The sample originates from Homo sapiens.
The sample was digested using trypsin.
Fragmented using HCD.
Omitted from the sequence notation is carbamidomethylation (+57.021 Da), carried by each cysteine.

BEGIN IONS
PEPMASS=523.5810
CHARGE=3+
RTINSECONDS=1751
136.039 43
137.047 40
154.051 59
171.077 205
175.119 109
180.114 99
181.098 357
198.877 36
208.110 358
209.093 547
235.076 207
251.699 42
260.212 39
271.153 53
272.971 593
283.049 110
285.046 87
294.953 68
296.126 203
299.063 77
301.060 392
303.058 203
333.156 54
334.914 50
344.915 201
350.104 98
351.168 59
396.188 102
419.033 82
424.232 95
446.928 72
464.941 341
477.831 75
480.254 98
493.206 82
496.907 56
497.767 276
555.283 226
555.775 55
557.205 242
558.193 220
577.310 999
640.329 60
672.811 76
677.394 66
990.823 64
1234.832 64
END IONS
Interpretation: QPSM(+15.99)DFNRPGTFR
Probability: 0.99
Mods: oxidation on M4
Precursor error: +0.6 ppm
Intensity explained: 50%
Bond coverage: 6 of 12
Protein's organism: Homo sapiens
Order not fixed by the main ion series: Q1-M4, N7-R8, G10-F12
What each peak is:
175.119 y1
480.254 y4
577.310 y5
424.232 y7(2+)
497.767 y8(2+)
555.283 y9(2+)
208.110 b2-H2O
209.093 b2-NH3
296.126 b3-NH3
396.188 b4-CH4SO
557.205 b5-H2O
558.193 b5-NH3
235.076 int. SM(+15.99)
271.153 int. NR
350.104 int. SM(+15.99)D